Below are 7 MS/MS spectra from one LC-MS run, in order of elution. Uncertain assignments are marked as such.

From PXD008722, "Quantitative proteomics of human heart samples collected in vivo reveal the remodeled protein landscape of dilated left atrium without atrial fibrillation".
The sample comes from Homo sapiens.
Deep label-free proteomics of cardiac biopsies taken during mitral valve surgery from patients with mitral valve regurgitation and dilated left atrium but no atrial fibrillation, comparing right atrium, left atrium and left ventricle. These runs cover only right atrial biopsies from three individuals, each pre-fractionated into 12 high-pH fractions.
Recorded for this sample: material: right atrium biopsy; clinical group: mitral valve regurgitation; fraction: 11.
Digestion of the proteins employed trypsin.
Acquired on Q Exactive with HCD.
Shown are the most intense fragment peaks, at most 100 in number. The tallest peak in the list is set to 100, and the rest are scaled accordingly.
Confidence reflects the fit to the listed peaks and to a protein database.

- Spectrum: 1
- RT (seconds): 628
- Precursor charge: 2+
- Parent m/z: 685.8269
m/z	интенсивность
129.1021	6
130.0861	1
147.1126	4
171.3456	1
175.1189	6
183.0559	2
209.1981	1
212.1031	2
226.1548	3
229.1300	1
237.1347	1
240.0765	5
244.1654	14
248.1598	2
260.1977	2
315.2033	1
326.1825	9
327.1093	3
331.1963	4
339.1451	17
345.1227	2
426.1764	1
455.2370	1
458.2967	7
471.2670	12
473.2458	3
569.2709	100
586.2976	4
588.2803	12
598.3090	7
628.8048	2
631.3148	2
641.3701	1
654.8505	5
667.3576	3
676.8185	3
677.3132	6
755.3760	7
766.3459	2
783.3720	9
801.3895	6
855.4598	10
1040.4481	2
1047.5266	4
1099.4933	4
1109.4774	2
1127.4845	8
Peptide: NPSRN(+0.98)NVPC(+57.02)SPK
Est. probability: 0.95
Elemental formula: C55H91N19O20S | Error: -1.2 ppm | Measured neutral mass: 1369.639 Da | Order not shown by the fragments: S3-R4, N6-V7, P8-C9
Peak assignments: y1 = 147.1126 | y2 = 244.1654 | y3 = 331.1963 | y5 = 588.2803 | y7 = 801.3895 | y11^2+ = 628.8048 | b2 = 212.1031 | b4 = 455.2370 | b7 = 783.3720 | b9 = 1040.4481 | b10 = 1127.4845 | y1-H2O = 129.1021 | y1-NH3 = 130.0861 | y2-H2O = 226.1548 | b7-NH3 = 766.3459 | b10-H2O = 1109.4774 | a7 = 755.3760 | a10 = 1099.4933 | precursor-H2O^2+ = 676.8185 | precursor-NH3^2+ = 677.3132 | int(PC(+57.02)S-H2O) = 327.1093 | int(PC(+57.02)S) = 345.1227

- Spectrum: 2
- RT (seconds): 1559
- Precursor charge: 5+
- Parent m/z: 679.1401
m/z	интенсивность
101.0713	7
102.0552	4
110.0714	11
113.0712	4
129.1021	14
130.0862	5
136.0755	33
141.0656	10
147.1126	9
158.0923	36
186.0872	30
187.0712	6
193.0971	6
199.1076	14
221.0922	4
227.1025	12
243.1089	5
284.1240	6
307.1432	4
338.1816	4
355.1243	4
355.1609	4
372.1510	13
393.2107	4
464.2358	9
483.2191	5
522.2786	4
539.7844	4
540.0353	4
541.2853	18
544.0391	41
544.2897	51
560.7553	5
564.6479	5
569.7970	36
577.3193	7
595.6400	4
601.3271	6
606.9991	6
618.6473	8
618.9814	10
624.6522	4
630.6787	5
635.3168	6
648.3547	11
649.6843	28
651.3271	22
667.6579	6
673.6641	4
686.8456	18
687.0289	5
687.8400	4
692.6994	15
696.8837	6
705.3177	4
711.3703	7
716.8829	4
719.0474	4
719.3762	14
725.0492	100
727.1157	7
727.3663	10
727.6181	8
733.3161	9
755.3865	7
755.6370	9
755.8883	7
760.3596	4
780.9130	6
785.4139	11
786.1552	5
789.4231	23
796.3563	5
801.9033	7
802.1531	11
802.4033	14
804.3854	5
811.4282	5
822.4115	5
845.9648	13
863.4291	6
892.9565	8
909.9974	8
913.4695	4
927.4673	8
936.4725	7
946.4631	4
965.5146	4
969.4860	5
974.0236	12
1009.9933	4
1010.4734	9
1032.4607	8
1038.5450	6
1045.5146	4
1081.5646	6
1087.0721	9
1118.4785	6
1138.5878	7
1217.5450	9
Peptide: ISHQSQDKKIHVYGYSM(+15.99)AYGPAQHAISTEK with an M+1 precursor
Est. probability: 0.99
Elemental formula: C149H228N42O47S | From protein: 14 kDa phosphohistidine phosphatase (PHPT1, Q9NRX4) | Measured neutral mass: 3390.664 Da (M+1 peak) | Order not shown by the fragments: I1-H3, Q4-D7, K8-Y13, P21-A22, S27-E29
Peak assignments: y1 = 147.1126 | y4 = 464.2358 | y5 = 577.3193 | y6 = 648.3547 | y7 = 785.4139 | y7^2+ = 393.2107 | y8 = 913.4695 | y10 = 1081.5646 | y10^2+ = 541.2853 | y11 = 1138.5878 | y11^2+ = 569.7970 | y12^2+ = 651.3271 | y13^2+ = 686.8456 | y14^2+ = 760.3596 | b3 = 338.1816 | b7 = 796.3563 | b13^3+ = 522.2786 | b14^2+ = 811.4282 | b15^2+ = 892.9565 | b15^3+ = 595.6400 | b16^2+ = 936.4725 | b16^3+ = 624.6522 | b17^2+ = 1009.9933 | b17^3+ = 673.6641 | b18^2+ = 1045.5146 | y1-H2O = 129.1021 | y1-NH3 = 130.0862 | b16-H2O^2+ = 927.4673 | Q immonium = 101.0713 | E immonium = 102.0552 | H immonium = 110.0714 | Y immonium = 136.0755

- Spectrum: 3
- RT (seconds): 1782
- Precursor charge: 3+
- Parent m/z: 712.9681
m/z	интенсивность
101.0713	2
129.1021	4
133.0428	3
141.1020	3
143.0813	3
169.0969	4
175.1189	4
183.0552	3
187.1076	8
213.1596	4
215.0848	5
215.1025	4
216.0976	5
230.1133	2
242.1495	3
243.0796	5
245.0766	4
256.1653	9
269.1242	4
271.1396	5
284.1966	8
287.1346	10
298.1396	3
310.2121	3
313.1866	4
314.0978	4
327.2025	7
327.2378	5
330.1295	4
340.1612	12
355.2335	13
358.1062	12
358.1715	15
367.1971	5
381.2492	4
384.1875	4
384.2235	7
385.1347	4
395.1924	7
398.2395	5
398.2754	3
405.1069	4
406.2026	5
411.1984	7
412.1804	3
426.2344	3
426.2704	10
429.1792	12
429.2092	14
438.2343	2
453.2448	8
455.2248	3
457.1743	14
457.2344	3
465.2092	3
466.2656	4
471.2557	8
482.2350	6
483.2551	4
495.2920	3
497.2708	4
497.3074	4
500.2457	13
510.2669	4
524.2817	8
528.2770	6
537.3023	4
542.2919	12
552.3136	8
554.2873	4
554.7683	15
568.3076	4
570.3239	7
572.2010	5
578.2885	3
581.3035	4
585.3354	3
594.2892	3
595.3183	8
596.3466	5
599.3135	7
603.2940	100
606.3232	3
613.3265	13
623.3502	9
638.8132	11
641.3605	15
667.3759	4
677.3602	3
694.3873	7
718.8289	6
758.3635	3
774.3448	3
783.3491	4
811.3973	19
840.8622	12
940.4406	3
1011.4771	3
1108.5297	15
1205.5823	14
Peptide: C(+39.99)VDVDEC(+57.02)APPAEPC(+57.02)GKGHR
Est. probability: 0.75
Measured neutral mass: 2135.882 Da
Peak assignments: y1 = 175.1189 | y7 = 811.3973 | y7^2+ = 406.2026 | y8 = 940.4406 | y9 = 1011.4771 | y10 = 1108.5297 | y10^2+ = 554.7683 | y11 = 1205.5823 | y11^2+ = 603.2940 | y12^2+ = 638.8132 | y13^2+ = 718.8289 | y14^2+ = 783.3491 | y15^2+ = 840.8622 | b2 = 243.0796 | b3 = 358.1062 | b4 = 457.1743 | b5 = 572.2010 | y11-H2O^2+ = 594.2892 | y14-H2O^2+ = 774.3448 | a2 = 215.0848 | a4 = 429.1792 | int(PAE) = 298.1396 | int(DVD) = 330.1295 | int(PPAE) = 395.1924 | int(DEC(+57.02)) = 405.1069 | C(cam) immonium = 133.0428

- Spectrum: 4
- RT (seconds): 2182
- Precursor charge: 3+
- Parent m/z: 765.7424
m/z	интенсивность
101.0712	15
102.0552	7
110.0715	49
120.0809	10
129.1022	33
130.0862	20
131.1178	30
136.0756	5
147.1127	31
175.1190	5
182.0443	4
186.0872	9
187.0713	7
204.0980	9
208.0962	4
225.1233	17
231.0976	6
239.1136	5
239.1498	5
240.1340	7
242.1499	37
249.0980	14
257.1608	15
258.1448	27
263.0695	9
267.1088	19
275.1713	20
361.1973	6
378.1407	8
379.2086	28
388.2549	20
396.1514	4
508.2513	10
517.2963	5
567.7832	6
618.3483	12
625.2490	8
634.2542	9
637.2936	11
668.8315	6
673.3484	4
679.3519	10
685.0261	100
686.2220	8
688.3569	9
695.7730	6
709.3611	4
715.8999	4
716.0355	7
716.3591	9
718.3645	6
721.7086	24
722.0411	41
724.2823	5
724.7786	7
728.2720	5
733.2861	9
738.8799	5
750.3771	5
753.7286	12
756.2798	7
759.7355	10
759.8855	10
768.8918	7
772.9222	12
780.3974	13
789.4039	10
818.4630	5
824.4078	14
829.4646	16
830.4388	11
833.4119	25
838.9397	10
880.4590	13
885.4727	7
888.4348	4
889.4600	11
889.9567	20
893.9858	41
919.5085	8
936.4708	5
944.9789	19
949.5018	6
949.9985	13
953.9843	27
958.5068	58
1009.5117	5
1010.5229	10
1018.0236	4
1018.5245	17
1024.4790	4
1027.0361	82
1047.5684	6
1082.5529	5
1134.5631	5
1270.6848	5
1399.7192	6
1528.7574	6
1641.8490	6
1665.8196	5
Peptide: IQHEELNNRIQTTVTELQK with an M+1 precursor
Est. probability: 0.99
Elemental formula: C97H164N30O34 | From protein: Early endosome antigen 1 (EEA1, Q15075) | Measured neutral mass: 2294.205 Da (M+1 peak) | Order not shown by the fragments: I1-Q2, N8-R9
Peak assignments: y1 = 147.1127 | y2 = 275.1713 | y3 = 388.2549 | y4 = 517.2963 | y5 = 618.3483 | y7 = 818.4630 | y8 = 919.5085 | y9 = 1047.5684 | y12^2+ = 715.8999 | y13^2+ = 772.9222 | y14^2+ = 829.4646 | y15^2+ = 893.9858 | y16^2+ = 958.5068 | y17^2+ = 1027.0361 | y17^3+ = 685.0261 | b2 = 242.1499 | b3 = 379.2086 | b4 = 508.2513 | b5 = 637.2936 | b6 = 750.3771 | b9 = 1134.5631 | b9^2+ = 567.7832 | b11^2+ = 688.3569 | b12^2+ = 738.8799 | b13^2+ = 789.4039 | b14^2+ = 838.9397 | b15^2+ = 889.4600 | b16^2+ = 953.9843 | b17^2+ = 1010.5229 | y1-H2O = 129.1022 | y1-NH3 = 130.0862 | y2-H2O = 257.1608 | y2-NH3 = 258.1448 | y15-NH3^2+ = 885.4727 | y16-H2O^2+ = 949.5018 | y16-NH3^2+ = 949.9985 | y17-H2O^2+ = 1018.0236 | y17-NH3^2+ = 1018.5245 | y18-NH3^2+ = 1082.5529 | b2-NH3 = 225.1233 | b3-H2O = 361.1973 | b11-H2O^2+ = 679.3519 | b13-H2O^2+ = 780.3974 | b15-H2O^2+ = 880.4590 | b16-H2O^2+ = 944.9789 | precursor-NH3^3+ = 759.7355 | int(TE) = 231.0976 | int(HE-CO) = 239.1136 | int(HE-H2O) = 249.0980 | int(HE) = 267.1088 | int(HEE-H2O) = 378.1407 | int(HEE) = 396.1514 | Q immonium = 101.0712 | E immonium = 102.0552 | H immonium = 110.0715 | b15^2+ 13C = 889.9567

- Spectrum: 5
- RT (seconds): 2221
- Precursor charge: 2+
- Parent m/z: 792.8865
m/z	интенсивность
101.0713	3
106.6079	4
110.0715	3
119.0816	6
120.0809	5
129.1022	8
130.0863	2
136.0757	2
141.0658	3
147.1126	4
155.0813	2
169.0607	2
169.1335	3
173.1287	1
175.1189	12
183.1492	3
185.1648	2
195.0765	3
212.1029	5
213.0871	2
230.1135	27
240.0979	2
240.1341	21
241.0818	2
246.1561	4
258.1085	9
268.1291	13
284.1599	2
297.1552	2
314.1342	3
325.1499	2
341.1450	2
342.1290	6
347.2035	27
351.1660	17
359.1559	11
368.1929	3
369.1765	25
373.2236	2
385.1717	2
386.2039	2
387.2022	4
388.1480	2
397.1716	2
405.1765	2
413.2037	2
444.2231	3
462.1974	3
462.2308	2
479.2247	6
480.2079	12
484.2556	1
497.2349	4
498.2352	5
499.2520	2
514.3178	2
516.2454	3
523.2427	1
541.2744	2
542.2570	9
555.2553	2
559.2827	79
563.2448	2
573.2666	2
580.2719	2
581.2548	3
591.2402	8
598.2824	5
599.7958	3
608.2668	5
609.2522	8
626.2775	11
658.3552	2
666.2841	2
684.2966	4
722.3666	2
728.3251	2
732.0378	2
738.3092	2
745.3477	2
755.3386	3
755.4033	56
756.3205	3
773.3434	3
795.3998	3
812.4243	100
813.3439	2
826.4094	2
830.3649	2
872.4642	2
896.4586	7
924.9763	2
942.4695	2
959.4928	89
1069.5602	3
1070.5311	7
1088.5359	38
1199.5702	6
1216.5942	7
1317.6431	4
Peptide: N(-17.03)AVTQEFGPVPDTAR
Est. probability: 0.70
Measured neutral mass: 1583.758 Da
Peak assignments: y1 = 175.1189 | y2 = 246.1561 | y3 = 347.2035 | y4 = 462.2308 | y5 = 559.2827 | y6 = 658.3552 | y7 = 755.4033 | y8 = 812.4243 | y9 = 959.4928 | y10 = 1088.5359 | y11 = 1216.5942 | y12 = 1317.6431 | b2 = 169.0607 | b3 = 268.1291 | b4 = 369.1765 | b5 = 497.2349 | b6 = 626.2775 | b7 = 773.3434 | b8 = 830.3649 | y4-H2O = 444.2231 | y5-H2O = 541.2744 | y5-NH3 = 542.2570 | y8-NH3 = 795.3998 | y9-NH3 = 942.4695 | y10-H2O = 1070.5311 | y11-NH3 = 1199.5702 | y11-H2O^2+ = 599.7958 | b4-H2O = 351.1660 | b5-H2O = 479.2247 | b5-NH3 = 480.2079 | b6-H2O = 608.2668 | b6-NH3 = 609.2522 | b7-H2O = 755.3386 | b7-NH3 = 756.3205 | b8-NH3 = 813.3439 | a2 = 141.0658 | a3 = 240.1341 | a6 = 598.2824 | a7 = 745.3477 | int(GP) = 155.0813 | int(TQ-H2O) = 212.1029 | int(PD) = 213.0871 | int(TQ) = 230.1135 | int(QE-H2O) = 240.0979 | int(QE) = 258.1085 | int(PDT) = 314.1342 | int(TQE-H2O) = 341.1450 | int(TQE) = 359.1559 | int(PDTA) = 385.1717 | int(QEF) = 405.1765 | int(VPDT) = 413.2037 | int(QEFG) = 462.1974 | Q immonium = 101.0713 | F immonium = 120.0809

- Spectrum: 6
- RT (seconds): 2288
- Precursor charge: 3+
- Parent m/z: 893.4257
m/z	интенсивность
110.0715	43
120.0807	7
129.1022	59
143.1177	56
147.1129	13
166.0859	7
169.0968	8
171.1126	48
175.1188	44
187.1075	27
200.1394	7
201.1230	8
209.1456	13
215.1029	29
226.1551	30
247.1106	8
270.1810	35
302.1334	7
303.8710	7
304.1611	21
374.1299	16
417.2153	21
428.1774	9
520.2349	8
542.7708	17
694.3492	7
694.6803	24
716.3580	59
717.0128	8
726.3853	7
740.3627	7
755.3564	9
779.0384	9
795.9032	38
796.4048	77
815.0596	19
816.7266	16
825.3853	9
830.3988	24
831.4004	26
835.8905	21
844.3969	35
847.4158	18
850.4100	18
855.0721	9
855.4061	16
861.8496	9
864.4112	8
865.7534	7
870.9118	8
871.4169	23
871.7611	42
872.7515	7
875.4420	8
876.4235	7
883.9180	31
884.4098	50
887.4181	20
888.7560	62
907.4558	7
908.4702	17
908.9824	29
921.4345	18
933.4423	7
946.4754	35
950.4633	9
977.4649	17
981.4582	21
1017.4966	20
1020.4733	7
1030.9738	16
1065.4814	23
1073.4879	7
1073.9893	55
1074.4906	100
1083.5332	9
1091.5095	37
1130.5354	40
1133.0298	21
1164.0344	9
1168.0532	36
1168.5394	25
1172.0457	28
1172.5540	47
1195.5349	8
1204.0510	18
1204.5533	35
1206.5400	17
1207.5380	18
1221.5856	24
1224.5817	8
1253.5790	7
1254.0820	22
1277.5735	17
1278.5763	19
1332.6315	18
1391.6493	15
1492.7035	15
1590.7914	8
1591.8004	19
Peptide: AVVM(+15.99)ISC(+57.02)N(+0.98)RHTLADNFNPVSEER with an M+2 precursor
Est. probability: 0.90
Elemental formula: C111H178N34O39S2 | From protein: Cation-dependent mannose-6-phosphate receptor (M6PR, P20645) | Measured neutral mass: 2677.255 Da (M+2 peak) | Order not shown by the fragments: A1-V2, S6-L12, P18-V19, S20-E21
Peak assignments: y1 = 175.1188 | y2 = 304.1611 | y4 = 520.2349 | y6 = 716.3580 | y7 = 830.3988 | y8 = 977.4649 | y9 = 1091.5095 | y10 = 1206.5400 | y11 = 1277.5735 | y18^2+ = 1073.9893 | y19^2+ = 1130.5354 | y20^2+ = 1204.0510 | y21^2+ = 1253.5790 | b2 = 171.1126 | b3 = 270.1810 | b4 = 417.2153 | y9-H2O = 1073.4879 | y9-NH3 = 1074.4906 | y18-NH3^2+ = 1065.4814 | y20-CH4SO^2+ = 1172.0457 | y20-NH3^2+ = 1195.5349 | b18-H2O^2+ = 1020.4733 | a2 = 143.1177 | precursor-CH4SO^3+ = 871.4169 | H immonium = 110.0715 | F immonium = 120.0807 | y7 13C = 831.4004 | y20-CH4SO^2+ 13C = 1172.5540 | y20^2+ 13C = 1204.5533 | y10 13C = 1207.5380 | y21^2+ 13C = 1254.0820 | y11 13C = 1278.5763

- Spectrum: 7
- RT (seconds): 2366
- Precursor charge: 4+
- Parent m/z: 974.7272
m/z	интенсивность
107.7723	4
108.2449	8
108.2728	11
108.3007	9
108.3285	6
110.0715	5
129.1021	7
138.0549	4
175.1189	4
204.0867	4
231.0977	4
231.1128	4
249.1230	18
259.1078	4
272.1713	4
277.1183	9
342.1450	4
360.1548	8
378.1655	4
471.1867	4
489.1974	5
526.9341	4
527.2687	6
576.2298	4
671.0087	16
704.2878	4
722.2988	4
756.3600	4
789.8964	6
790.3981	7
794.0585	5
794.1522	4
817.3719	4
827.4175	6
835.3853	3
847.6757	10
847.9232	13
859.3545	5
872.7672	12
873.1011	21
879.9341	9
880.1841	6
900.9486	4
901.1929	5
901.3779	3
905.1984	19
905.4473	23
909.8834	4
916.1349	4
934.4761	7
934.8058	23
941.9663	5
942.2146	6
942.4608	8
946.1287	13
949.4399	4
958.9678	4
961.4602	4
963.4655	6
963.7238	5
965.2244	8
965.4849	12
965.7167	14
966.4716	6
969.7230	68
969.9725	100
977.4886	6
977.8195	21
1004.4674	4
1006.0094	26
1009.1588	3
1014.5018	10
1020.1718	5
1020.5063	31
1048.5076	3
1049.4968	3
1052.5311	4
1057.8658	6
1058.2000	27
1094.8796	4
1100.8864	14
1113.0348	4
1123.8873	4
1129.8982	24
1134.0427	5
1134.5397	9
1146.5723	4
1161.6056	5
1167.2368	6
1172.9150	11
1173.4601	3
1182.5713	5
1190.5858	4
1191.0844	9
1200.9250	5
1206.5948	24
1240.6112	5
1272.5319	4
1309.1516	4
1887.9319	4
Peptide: EFTESQLQEGKHVIGLQM(+15.99)GSNRGASQAGMTGYGRPR with an M+2 precursor
Est. probability: 0.50
Could also be: EFTESQLQEGKHVIGLQMGSNRGASQAGM(+15.99)TGYGRPR with an M+2 precursor (0.35)
The peaks do not settle the modification site.
From protein: Transgelin (TAGLN, Q01995) | Measured neutral mass: 3894.880 Da (M+2 peak)
Peak assignments under the best match: y1 = 175.1189 | y2 = 272.1713 | y20^2+ = 1049.4968 | y22^2+ = 1134.5397 | y23^2+ = 1191.0844 | y24^2+ = 1240.6112 | y24^3+ = 827.4175 | y25^2+ = 1309.1516 | y25^3+ = 873.1011 | y27^3+ = 934.8058 | y28^3+ = 977.8195 | y29^3+ = 1020.5063 | y30^3+ = 1058.2000 | y31^3+ = 1100.8864 | y32^3+ = 1129.8982 | y33^3+ = 1172.9150 | y33^4+ = 879.9341 | y34^3+ = 1206.5948 | y34^4+ = 905.1984 | y35^4+ = 941.9663 | b2 = 277.1183 | b3 = 378.1655 | b6 = 722.2988 | b7 = 835.3853 | y10-NH3 = 1048.5076 | y23-NH3^2+ = 1182.5713 | b2-H2O = 259.1078 | b3-H2O = 360.1548 | b4-H2O = 489.1974 | b5-H2O = 576.2298 | b6-H2O = 704.2878 | b7-H2O = 817.3719 | a2 = 249.1230 | precursor-H2O^4+ = 969.7230 | precursor-NH3^4+ = 969.9725 | int(TE) = 231.0977 | H immonium = 110.0715 | y33^4+ 13C = 880.1841 | y34^4+ 13C = 905.4473 | y35^4+ 13C = 942.2146 | y35^4+ 13C2 = 942.4608